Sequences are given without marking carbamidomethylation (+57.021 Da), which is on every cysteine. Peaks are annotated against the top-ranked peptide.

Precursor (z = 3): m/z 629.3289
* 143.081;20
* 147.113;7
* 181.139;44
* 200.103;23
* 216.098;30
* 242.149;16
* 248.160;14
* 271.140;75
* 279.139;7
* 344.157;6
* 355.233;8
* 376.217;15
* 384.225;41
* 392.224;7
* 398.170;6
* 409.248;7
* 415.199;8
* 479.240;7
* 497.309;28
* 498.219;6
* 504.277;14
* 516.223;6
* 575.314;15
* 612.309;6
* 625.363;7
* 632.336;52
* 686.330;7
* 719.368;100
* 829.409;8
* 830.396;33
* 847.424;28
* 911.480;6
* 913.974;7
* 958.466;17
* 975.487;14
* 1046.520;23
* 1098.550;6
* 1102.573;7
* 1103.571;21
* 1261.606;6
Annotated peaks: 147.113 y1; 248.160 y2; 376.217 y3; 504.277 y4; 575.314 y5; 632.336 y6; 719.368 y7; 847.424 y8; 975.487 y9; 1046.520 y10; 1261.606 y12; 143.081 b2; 271.140 b3; 384.225 b4; 497.309 b5; 625.363 b6; 829.409 y8-H2O; 830.396 y8-NH3; 958.466 y9-NH3; 479.240 y9-H2O 2+; 686.330 y13-H2O 2+; 200.103 AQ internal; 216.098 QS internal; 242.149 QL internal; 344.157 QSQ internal; 355.233 QLL internal
Top hit: AAQLLQSQAQQSGAQQTK, 99%
Molecular formula: C77H132N26O29
Theoretical neutral mass: 1884.9654 Da
Mass error: -0.3 ppm
Explained intensity: 81%
Bond coverage: 15 of 17
Protein's organism: Homo sapiens
Neutral mass: 1884.965 Da
Order not shown by the fragments: S7-Q8

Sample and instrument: The sample derives from Homo sapiens. Recorded for this sample: strain: HCA2-hTert; material: primary fibroblasts; genotype: wild type; treatment: heavy SILAC labeling (13C6 Arg, 13C6 Lys); time: 4 days of labeling; medium: SILAC MEM with 15% dialyzed FBS; setting: confluent quiescent culture; fraction: 5. The fragmentation method was HCD.